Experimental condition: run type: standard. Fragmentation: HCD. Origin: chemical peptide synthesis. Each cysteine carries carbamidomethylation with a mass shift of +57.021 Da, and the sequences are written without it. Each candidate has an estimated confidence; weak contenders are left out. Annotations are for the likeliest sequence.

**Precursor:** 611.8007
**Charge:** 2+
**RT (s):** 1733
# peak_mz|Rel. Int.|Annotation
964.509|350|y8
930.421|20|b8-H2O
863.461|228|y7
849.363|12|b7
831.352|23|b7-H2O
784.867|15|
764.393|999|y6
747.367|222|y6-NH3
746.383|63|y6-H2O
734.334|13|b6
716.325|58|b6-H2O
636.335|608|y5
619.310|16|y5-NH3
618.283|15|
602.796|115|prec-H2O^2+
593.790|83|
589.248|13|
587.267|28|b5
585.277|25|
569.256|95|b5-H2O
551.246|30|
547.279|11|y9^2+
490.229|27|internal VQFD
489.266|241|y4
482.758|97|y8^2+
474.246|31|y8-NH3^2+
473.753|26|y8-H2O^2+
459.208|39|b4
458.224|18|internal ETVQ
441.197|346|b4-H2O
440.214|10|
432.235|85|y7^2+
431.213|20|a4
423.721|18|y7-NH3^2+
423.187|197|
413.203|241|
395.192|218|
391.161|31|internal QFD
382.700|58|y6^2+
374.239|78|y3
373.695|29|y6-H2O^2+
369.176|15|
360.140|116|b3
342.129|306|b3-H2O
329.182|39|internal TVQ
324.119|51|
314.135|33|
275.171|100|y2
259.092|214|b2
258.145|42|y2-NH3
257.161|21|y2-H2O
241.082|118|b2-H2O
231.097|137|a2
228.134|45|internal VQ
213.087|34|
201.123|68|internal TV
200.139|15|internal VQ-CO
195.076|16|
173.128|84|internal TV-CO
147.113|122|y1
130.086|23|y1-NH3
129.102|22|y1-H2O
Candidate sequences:
- EETVQFDVQK 0.99
Modifications: none; Molecular formula: C53H83N13O20; Precursor mass error: -0.7 ppm; Cleavages seen: 9 of 9; Precursor neutral mass: 1221.587 Da